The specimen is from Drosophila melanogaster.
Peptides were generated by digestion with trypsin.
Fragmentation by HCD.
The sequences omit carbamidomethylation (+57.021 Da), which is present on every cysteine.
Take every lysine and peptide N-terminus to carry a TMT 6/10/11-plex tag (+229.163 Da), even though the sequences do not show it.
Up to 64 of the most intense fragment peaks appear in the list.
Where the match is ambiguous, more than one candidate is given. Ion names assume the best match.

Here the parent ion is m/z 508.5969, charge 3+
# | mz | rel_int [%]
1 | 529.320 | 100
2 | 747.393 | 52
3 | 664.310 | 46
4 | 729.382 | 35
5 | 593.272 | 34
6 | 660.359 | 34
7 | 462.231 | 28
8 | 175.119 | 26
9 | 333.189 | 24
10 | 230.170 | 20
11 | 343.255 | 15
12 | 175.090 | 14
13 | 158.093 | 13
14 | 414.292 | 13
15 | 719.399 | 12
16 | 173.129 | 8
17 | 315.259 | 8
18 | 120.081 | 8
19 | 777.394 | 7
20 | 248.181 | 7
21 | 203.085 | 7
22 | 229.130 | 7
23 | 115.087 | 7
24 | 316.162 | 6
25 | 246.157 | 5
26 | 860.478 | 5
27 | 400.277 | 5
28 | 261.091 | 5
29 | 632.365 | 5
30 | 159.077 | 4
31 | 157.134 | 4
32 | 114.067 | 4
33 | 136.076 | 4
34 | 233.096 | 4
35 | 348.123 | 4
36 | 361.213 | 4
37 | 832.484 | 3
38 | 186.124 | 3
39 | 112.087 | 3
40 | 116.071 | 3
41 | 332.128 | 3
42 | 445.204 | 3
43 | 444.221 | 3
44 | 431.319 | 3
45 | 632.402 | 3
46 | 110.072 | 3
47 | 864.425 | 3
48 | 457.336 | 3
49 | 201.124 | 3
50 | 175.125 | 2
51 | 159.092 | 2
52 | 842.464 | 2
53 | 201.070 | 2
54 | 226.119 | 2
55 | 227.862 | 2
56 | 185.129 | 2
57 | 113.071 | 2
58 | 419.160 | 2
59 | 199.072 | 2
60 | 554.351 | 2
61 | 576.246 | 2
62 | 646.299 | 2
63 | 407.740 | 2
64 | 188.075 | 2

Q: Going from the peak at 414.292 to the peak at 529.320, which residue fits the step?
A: The observed gap, 115.028, agrees with the residue mass of aspartate (D), 115.027.

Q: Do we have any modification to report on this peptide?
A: Negative.

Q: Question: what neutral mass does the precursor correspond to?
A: 1522.769 Da, found by subtracting 1.00728 from the m/z and multiplying the difference by 3.

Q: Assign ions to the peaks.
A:
175.119	y1 +R
246.157	y2 +A
333.189	y3 +S
462.231	y4 +E
593.272	y5 +M
664.310	y6 +A
777.394	y7 +L
864.425	y8 +S
343.255	b1 +I
414.292	b2 +A
529.320	b3 +D
660.359	b4 +M
747.393	b5 +S
860.478	b6 +L
158.093	y1-NH3
229.130	y2-NH3
316.162	y3-NH3
444.221	y4-H2O
445.204	y4-NH3
576.246	y5-NH3
646.299	y6-H2O
729.382	b5-H2O
842.464	b6-H2O
315.259	a1
632.365	a4
719.399	a5
832.484	a6
157.134	int. LA-CO
159.077	int. SA
173.129	int. SL-CO
175.090	int. AM-CO
185.129	int. LA
201.124	int. SL
203.085	int. AM
233.096	int. ME-CO
261.091	int. ME
332.128	int. AME
348.123	int. MES
419.160	int. AMES
112.087	imm(R-NH3)
230.170	whole tag

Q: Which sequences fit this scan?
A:
#1 IADMSLAMESAR | 99%